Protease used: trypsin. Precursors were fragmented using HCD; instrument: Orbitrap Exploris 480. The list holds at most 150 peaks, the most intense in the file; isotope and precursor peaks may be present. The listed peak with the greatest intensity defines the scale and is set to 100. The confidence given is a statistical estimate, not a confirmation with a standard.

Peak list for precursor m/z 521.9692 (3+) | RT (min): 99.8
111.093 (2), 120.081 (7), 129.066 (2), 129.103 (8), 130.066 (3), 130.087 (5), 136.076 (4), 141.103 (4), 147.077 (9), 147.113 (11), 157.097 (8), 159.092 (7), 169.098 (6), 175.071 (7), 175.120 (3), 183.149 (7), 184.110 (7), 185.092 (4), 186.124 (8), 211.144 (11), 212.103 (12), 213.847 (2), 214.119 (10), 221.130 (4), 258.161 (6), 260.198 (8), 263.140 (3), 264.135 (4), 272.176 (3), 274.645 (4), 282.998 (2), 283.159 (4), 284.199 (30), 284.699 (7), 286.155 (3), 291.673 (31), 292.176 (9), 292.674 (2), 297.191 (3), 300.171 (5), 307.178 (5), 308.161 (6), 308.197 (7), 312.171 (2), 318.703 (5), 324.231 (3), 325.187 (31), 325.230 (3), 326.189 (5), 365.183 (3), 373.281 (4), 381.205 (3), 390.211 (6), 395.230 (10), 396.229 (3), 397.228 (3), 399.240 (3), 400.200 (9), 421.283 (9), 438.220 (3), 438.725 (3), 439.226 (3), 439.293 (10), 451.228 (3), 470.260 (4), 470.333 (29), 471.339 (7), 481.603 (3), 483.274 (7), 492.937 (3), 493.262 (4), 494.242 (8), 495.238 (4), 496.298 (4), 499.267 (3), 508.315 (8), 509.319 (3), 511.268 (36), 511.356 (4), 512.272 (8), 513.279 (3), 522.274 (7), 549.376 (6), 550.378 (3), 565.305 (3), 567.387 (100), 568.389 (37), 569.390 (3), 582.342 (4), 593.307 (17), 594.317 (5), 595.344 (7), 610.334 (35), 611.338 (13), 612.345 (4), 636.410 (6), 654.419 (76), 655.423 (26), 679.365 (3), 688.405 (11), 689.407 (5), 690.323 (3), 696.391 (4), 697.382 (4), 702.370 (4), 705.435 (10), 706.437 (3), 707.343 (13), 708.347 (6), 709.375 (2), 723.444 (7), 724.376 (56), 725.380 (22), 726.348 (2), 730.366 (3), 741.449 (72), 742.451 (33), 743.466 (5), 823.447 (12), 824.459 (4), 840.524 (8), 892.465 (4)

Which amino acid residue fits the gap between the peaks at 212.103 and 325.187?
Subtraction gives 113.084, which matches the residue mass of leucine or isoleucine (L/I) (113.084).

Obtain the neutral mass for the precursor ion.
A neutral mass of 1562.886 Da follows from (m/z − 1.00728) × 3.

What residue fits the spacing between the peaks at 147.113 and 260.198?
Spacing 113.085 -> leucine or isoleucine (L/I), residue mass 113.084.

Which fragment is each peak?
y1 (147.113); y2 (260.198); y3 (373.281); y4 (470.333); y5 (567.387); y5²⁺ (284.199); y6 (654.419); y7 (741.449); y8 (840.524); b2 (212.103); b3 (325.187); b4 (511.268); b5 (610.334); b6 (724.376); b7 (823.447); y1-H2O (129.103); y1-NH3 (130.087); y6-H2O (636.410); y7-H2O (723.444); b3-H2O (307.178); b3-NH3 (308.161); b4-NH3 (494.242); b5-NH3 (593.307); b8-H2O (892.465); a2 (184.110); a3 (297.191); a4 (483.274); a5 (582.342); internal-SS-CO (147.077); internal-SP-CO (157.097); internal-SS (175.071); internal-PL-CO (183.149); internal-SP (185.092); internal-VN-CO (186.124); internal-PL (211.144); internal-VN (214.119); internal-WV-CO (258.161); internal-LW-CO (272.176); internal-WV (286.155); internal-LW (300.171); internal-PPL (308.197); internal-PLL (324.231); internal-SPPL (395.230); internal-LWV (399.240); internal-WVN (400.200); internal-PPLL (421.283); internal-WVNV (499.267); internal-LWVN (513.279); imm(W) (159.092); y5²⁺ M+1 (284.699); b3 M+1 (326.189); internal-SPPL M+1 (396.229); y4 M+1 (471.339); b4 M+1 (512.272); y5 M+1 (568.389); y5 M+2 (569.390); b5 M+1 (611.338); b5 M+2 (612.345); y6 M+1 (655.423); b6 M+1 (725.380); y7 M+1 (742.451)

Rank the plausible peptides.
NPLWVNVSSPPLLK
Confidence in the match: confident

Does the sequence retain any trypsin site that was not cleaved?
Zero.

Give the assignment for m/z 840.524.
mz=840.524; ion=y8; description=the last 8 residues (VSSPPLLK), charge 1+